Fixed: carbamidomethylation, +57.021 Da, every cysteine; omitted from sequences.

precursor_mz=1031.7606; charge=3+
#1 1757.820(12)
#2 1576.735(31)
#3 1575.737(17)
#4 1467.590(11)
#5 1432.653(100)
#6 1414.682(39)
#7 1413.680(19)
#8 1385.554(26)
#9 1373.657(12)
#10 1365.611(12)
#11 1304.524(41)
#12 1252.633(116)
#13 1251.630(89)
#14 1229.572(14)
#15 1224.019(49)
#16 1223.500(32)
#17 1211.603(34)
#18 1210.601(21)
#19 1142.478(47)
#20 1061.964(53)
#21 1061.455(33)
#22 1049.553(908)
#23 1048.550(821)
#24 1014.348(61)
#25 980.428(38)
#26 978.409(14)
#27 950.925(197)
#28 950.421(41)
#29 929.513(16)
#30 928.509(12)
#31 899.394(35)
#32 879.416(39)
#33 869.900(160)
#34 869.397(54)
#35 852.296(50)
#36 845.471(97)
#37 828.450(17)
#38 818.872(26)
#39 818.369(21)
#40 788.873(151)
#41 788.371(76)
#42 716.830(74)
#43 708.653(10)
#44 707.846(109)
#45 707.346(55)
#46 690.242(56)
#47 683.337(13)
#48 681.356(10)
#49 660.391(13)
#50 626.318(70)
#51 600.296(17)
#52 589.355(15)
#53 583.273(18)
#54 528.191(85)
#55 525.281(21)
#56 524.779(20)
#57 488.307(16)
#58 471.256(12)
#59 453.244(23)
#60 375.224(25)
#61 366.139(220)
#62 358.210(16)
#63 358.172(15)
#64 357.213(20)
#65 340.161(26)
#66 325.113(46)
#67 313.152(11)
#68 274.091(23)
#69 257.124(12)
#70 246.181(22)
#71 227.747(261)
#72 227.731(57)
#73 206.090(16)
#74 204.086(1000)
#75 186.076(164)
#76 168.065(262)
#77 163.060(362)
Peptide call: ANATIEVK with an N-glycan of about 2246 Da, composition not settled, taking the precursor as the M+2 isotope peak, highly likely, 90%
Labelled peaks:
246.181: y2
375.224: y3
488.307: y4
589.355: y5
660.391: y6
257.124: b3
358.172: b4
471.256: b5
600.296: b6
357.213: y3-H2O
340.161: b4-H2O
453.244: b5-H2O
583.273: b6-NH3
681.356: b7-H2O
168.065: HexNAc-2H2O oxonium
186.076: HexNAc-H2O oxonium
204.086: HexNAc oxonium
274.091: NeuAc-H2O oxonium
366.139: HexHexNAc oxonium
524.779: Y1++
528.191: Hex2HexNAc oxonium
626.318: Y2++
707.346: Y3++
788.371: Y4++
845.471: Y0
869.397: Y5++
1048.550: Y1
1251.630: Y2
1413.680: Y3
1575.737: Y4
525.281: Y1++ 13C
1049.553: Y1 13C
1252.633: Y2 13C
1576.735: Y4 13C

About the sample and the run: Protease for the digest: trypsin. The data were collected using HCD fragmentation.